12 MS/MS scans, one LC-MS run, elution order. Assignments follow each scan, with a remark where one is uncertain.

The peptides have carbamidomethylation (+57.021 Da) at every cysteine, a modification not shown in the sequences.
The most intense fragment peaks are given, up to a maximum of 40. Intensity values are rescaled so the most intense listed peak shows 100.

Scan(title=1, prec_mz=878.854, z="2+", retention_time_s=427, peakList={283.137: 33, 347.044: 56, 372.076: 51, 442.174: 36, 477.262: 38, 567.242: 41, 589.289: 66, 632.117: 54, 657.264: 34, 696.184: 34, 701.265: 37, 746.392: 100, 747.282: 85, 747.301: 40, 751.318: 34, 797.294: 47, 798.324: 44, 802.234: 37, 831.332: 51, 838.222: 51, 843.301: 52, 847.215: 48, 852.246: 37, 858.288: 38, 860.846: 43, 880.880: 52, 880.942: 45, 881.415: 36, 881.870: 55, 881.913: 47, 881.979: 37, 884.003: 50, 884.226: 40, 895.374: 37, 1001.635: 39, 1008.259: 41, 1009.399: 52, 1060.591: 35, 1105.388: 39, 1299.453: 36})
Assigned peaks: [(442.174, "b4"), (1009.399, "b9"), (797.294, "b14-NH3^2")]
Top candidate: PPSCHSDIDCPQTDK, 40%
Precursor neutral mass: 1755.693 Da

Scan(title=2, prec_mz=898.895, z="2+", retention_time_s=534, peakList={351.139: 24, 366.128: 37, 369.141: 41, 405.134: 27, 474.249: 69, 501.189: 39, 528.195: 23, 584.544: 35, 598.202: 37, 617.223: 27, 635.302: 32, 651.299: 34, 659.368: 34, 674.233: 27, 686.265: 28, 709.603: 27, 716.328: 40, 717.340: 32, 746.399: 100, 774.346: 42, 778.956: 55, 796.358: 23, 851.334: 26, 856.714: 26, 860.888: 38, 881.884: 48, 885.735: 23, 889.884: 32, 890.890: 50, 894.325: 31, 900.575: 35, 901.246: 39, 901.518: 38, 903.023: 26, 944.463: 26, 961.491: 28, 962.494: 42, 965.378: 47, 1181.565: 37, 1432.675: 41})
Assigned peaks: [(474.249, "y4"), (659.368, "y6 +GK"), (746.399, "y7 +S"), (961.491, "y10 +GAS"), (1181.565, "y12 +GY"), (716.328, "y14^2 +YS"), (366.128, "b3 +SYD"), (944.463, "y10-NH3"), (598.202, "b5-H2O"), (889.884, "p-H2O^2")]
Top candidate: SYDYSGYGASSGKPTEK, 90%
Mods: none
Chemical formula: C78H113N19O30
Precursor neutral mass: 1795.775 Da

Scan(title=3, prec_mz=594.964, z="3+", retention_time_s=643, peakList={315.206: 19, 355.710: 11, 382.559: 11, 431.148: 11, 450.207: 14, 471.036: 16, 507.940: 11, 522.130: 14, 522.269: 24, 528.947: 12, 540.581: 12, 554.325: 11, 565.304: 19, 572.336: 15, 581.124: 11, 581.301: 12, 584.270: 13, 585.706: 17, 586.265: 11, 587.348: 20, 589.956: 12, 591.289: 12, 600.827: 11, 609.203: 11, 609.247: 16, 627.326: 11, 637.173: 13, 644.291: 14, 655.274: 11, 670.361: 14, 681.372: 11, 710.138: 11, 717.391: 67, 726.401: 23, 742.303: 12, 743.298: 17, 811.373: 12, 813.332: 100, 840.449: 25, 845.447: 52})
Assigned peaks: [(315.206, "y3 +PAK"), (572.336, "y5 +EK"), (742.303, "b7"), (813.332, "b8 +A"), (554.325, "y5-H2O"), (726.401, "y6-NH3"), (840.449, "y7-NH3"), (670.361, "y12-NH3^2")]
Top candidate: SDSHLSDALNK(carb)EKPAK, 35%
Precursor neutral mass: 1781.870 Da

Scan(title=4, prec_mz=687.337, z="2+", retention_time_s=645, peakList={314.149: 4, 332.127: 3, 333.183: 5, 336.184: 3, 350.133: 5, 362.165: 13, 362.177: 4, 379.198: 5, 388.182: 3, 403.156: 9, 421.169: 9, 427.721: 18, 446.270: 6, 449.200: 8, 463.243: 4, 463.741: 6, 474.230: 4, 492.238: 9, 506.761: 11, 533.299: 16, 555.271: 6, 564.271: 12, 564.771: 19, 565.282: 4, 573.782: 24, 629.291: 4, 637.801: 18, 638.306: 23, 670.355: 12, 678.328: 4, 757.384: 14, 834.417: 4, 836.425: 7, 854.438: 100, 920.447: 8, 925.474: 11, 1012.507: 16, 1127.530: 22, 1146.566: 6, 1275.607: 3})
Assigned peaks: [(333.183, "y3 +SAR"), (446.270, "y4 +I"), (533.299, "y5 +S"), (670.355, "y6 +H"), (757.384, "y7 +S"), (379.198, "y7^2"), (854.438, "y8 +P"), (427.721, "y8^2"), (925.474, "y9 +A"), (463.243, "y9^2"), (1012.507, "y10 +S"), (506.761, "y10^2"), (1127.530, "y11 +D"), (564.271, "y11^2"), (637.801, "y12^2 +F"), (362.165, "b3 +VFD"), (449.200, "b4 +S"), (564.771, "b11^2"), (836.425, "y8-H2O"), (555.271, "y11-H2O^2"), (629.291, "y12-NH3^2"), (678.328, "p-H2O^2"), (350.133, "internal-FDS"), (421.169, "internal-FDSA"), (638.306, "y12^2 M+1")]
Top candidate: VFDSAPSHSISAR, 99%
Mods: none
Chemical formula: C59H92N18O20
Precursor neutral mass: 1372.659 Da

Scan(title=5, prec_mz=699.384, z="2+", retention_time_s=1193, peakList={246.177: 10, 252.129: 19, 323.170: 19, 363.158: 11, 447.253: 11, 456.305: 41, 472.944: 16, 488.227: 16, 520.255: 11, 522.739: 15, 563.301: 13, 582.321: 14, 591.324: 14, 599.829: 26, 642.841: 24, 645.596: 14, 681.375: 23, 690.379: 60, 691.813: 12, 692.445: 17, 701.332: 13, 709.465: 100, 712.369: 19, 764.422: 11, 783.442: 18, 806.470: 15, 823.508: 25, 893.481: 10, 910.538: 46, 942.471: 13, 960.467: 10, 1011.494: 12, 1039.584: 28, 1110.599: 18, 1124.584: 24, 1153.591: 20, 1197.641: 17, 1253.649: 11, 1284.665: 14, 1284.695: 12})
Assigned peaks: [(246.177, "y2 +VK"), (456.305, "y4 +PI"), (709.465, "y6 +PR"), (823.508, "y7 +N"), (910.538, "y8 +S"), (1039.584, "y9 +E"), (1110.599, "y10 +A"), (1197.641, "y11 +S"), (1284.695, "y12 +S"), (642.841, "y12^2"), (488.227, "b5"), (942.471, "b9"), (520.255, "b10^2 +P"), (692.445, "y6-NH3"), (806.470, "y7-NH3"), (447.253, "y8-NH3^2"), (690.379, "p-H2O^2")]
Top candidate: LSSAESNPRPIVK, 99%
Mods: none
Chemical formula: C60H104N18O20
Precursor neutral mass: 1396.753 Da

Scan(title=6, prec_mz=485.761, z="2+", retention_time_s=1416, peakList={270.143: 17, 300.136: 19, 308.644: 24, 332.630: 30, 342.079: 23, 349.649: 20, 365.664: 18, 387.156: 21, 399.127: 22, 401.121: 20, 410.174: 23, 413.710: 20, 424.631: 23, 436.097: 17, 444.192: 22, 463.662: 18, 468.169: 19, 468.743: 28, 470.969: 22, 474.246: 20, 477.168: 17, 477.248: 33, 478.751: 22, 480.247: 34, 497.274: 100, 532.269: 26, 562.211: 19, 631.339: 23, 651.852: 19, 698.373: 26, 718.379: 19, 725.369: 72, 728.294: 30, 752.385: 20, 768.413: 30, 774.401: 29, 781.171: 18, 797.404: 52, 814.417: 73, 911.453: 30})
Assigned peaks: no assignments
Top candidate: no confident match
Precursor neutral mass: 969.507 Da

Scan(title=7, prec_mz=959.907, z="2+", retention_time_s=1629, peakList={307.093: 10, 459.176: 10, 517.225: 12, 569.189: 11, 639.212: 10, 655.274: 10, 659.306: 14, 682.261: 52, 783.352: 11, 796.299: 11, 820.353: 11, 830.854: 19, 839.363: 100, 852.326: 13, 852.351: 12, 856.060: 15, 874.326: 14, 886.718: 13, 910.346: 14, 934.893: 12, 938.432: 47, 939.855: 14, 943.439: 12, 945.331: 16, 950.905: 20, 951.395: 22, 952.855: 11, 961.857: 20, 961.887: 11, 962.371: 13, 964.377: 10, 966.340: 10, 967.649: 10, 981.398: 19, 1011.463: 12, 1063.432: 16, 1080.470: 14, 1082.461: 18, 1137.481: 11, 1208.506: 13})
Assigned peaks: [(839.363, "y7"), (938.432, "y8 +V"), (569.189, "b4"), (682.261, "b5 +L"), (796.299, "b6 +N"), (910.346, "b7 +N"), (981.398, "b8 +A"), (1080.470, "b9 +V"), (1137.481, "b10 +G"), (964.377, "b8-NH3"), (1063.432, "b9-NH3"), (950.905, "p-H2O^2"), (951.395, "p-NH3^2")]
Top candidate: EEYM(ox)LNNAVGSCQKPY, 80%
Precursor neutral mass: 1917.799 Da

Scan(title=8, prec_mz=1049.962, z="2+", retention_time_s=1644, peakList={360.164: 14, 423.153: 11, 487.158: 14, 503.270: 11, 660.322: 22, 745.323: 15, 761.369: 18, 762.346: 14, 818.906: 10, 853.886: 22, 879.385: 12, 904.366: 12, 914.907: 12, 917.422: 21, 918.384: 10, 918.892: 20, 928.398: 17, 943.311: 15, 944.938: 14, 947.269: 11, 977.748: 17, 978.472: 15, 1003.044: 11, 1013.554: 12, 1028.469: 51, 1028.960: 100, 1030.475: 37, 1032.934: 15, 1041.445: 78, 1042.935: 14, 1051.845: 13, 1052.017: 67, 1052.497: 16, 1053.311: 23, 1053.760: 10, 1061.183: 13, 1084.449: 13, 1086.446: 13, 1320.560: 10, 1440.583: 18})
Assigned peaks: [(761.369, "y6"), (1084.449, "y8 +YC"), (904.366, "y7-NH3"), (918.384, "y14-NH3^2"), (1320.560, "b10-H2O"), (1041.445, "p-NH3^2"), (918.892, "y14-NH3^2 M+1")]
Top candidate: FVFHQEQVYCPDCAKK(carb), 40%
Precursor neutral mass: 2097.909 Da

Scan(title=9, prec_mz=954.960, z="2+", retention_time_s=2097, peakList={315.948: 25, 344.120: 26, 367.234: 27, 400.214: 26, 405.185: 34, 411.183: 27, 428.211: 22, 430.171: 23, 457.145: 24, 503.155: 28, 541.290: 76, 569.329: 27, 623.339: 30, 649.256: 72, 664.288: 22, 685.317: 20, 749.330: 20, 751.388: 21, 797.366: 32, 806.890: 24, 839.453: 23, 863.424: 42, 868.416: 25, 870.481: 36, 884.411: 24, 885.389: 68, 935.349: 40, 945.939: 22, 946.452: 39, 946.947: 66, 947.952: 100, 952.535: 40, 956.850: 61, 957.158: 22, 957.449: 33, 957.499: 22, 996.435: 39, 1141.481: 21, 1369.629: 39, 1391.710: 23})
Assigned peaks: [(649.256, "y5"), (885.389, "y7 +HV"), (428.211, "b4"), (541.290, "b5 +L"), (996.435, "y8-NH3"), (797.366, "y13-NH3^2"), (411.183, "b4-NH3"), (623.339, "b6-NH3"), (751.388, "b7-NH3"), (946.452, "p-NH3^2"), (946.947, "p-NH3^2 M+1")]
Top candidate: GQIELVQQQHVEDEEK, 30%
Precursor neutral mass: 1907.905 Da

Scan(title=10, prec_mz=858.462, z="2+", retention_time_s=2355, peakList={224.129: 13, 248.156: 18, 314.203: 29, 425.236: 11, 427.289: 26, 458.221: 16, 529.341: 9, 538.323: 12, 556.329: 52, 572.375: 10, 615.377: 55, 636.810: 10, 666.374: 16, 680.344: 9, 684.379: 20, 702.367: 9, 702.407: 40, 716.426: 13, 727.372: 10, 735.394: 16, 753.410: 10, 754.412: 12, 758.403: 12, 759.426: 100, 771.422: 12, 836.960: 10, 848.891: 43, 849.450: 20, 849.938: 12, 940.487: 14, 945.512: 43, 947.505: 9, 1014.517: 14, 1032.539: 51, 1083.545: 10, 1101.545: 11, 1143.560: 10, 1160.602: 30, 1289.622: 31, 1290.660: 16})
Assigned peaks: [(248.156, "y2 +TK"), (615.377, "y5 +PK(carb)V"), (702.407, "y6 +S"), (759.426, "y7 +G"), (945.512, "y8 +W"), (1032.539, "y9 +S"), (1160.602, "y10 +Q"), (1289.622, "y11 +E"), (758.403, "y13^2 +II"), (314.203, "b3 +TVI"), (427.289, "b4 +I"), (556.329, "b5 +E"), (684.379, "b6 +Q"), (771.422, "b7 +S"), (1014.517, "b9 +WG"), (1101.545, "b10 +S"), (1143.560, "y10-NH3"), (636.810, "y11-NH3^2"), (538.323, "b5-H2O"), (666.374, "b6-H2O"), (753.410, "b7-H2O"), (1083.545, "b10-H2O"), (849.450, "p-H2O^2"), (849.938, "p-NH3^2"), (458.221, "internal-IEQS")]
Top candidate: TVIIEQSWGSPK(carb)VTK, 90%
Mods: carbamylation on K12
Chemical formula: C77H126N20O24
Precursor neutral mass: 1714.909 Da

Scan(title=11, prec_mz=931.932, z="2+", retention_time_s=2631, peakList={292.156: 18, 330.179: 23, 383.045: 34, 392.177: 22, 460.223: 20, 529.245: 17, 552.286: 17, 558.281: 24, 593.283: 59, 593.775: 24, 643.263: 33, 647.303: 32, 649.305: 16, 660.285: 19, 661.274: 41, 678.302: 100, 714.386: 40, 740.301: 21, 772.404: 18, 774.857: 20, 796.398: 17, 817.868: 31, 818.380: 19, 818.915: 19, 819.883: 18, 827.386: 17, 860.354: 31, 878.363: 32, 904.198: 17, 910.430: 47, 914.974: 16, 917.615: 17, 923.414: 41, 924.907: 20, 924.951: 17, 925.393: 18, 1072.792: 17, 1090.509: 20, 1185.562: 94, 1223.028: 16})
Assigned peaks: [(647.303, "y5"), (1185.562, "y10"), (593.283, "y10^2"), (817.868, "y13^2 +YK(carb)D"), (392.177, "b3 +EVY"), (678.302, "b5 +K(carb)D"), (860.354, "y7-H2O"), (660.285, "b5-H2O"), (661.274, "b5-NH3"), (923.414, "p-NH3^2")]
Top candidate: EVYK(carb)DPPLCAWEANK, 30%
Precursor neutral mass: 1861.849 Da

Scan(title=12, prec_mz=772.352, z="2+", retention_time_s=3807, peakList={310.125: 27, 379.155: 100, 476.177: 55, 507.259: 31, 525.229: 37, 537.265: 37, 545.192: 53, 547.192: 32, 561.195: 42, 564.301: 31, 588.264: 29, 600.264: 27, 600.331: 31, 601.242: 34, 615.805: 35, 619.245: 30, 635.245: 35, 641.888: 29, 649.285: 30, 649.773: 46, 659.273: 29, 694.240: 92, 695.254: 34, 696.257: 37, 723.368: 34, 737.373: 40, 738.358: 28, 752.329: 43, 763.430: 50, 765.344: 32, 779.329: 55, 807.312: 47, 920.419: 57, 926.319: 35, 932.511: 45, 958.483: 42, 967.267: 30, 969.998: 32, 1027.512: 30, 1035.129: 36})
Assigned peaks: [(537.265, "y5"), (737.373, "y7 +IS"), (476.177, "b4"), (694.240, "b6 +SM"), (920.419, "b8 +LI"), (545.192, "b5-H2O"), (379.155, "internal-SGYA")]
Top candidate: SQMESMLISGYALN, 80%
Precursor neutral mass: 1542.689 Da

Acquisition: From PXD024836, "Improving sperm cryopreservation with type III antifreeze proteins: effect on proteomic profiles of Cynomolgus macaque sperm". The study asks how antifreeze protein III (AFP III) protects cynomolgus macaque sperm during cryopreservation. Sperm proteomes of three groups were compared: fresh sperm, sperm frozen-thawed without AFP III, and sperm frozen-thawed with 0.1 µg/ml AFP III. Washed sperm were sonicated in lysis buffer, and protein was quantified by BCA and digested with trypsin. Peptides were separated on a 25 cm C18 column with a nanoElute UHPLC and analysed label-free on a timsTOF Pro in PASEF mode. Sample conditions: organism: Macaca fascicularis; material: sperm. Proteolysis was carried out with trypsin. Note that the instrument was timsTOF Pro.